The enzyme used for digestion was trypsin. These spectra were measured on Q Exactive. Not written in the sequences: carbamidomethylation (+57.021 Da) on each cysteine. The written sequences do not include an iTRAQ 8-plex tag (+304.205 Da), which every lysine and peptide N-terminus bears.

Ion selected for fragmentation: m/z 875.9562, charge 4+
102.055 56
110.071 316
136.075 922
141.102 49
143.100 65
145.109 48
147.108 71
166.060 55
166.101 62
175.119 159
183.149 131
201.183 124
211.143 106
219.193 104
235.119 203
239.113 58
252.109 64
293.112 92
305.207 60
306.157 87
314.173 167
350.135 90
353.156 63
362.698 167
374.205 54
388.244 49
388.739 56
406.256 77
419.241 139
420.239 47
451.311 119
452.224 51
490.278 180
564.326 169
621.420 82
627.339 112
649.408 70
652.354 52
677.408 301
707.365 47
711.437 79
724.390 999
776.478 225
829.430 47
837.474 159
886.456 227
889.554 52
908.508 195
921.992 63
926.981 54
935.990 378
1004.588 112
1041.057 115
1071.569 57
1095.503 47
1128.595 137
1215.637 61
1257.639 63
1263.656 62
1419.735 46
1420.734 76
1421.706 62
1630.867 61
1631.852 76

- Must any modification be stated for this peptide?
  Modifications to report: none.

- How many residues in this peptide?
  Its length is 30 residues.

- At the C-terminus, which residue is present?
  R, arginine.

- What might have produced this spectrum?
  1) TTGIVLDSGDGVTHNVPIYEGYALPHAIMR 0.99

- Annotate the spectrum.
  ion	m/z
y6	724.390
Imm-Y	136.075
b16++	935.990
Imm-H	110.071
b4	677.408
b15++	886.456
b5	776.478
int PH	235.119
y8	908.508
y4	490.278
b3	564.326
y6++	362.698
y5++	314.173
y7	837.474
y1	175.119
y3	419.241
y10	1128.595
int PI-CO	183.149
b18++	1041.057
y5	627.339
b7	1004.588
int PI	211.143
int YE	293.112
int YEG	350.135
y2	306.157
b1	406.256
int HN	252.109
int THN	353.156
y11	1257.639
b10	1263.656
b21++	1215.637
int TH	239.113
y9	1071.569
Imm-E	102.055
int PIY	374.205
b16-H2O++	926.981
b6	889.554
int VTHN	452.224
b14++	829.430
y6-NH3	707.365